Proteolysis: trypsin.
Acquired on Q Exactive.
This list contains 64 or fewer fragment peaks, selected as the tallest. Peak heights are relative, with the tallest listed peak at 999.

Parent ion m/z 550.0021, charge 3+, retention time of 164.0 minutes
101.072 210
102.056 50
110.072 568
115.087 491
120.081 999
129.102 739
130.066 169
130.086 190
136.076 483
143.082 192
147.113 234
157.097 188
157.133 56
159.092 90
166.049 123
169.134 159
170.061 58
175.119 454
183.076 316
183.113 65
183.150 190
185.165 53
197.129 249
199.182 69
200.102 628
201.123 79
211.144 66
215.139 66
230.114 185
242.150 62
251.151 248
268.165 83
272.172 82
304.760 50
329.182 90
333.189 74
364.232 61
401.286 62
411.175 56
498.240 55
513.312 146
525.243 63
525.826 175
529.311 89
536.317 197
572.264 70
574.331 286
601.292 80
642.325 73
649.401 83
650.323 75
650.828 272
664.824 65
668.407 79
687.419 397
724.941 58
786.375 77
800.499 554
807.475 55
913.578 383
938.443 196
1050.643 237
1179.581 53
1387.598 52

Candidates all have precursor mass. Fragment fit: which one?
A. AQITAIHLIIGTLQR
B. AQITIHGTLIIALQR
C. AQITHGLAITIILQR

Answer A: AQITAIHLIIGTLQR. The counts of b and y ions that match are 10 for A, 4 for B and 4 for C.

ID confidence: almost certain, 99%
Peak identities:
imm(Q) 101.07
imm(H) 110.07
y1 175.12
b2-NH3 183.08
b2 200.10
int. IHL 364.23
y9²⁺ 525.83
y5 574.33
y12²⁺ 668.41
y6 687.42
y13²⁺ 724.94
y7 800.50
y8 913.58
y9 1050.64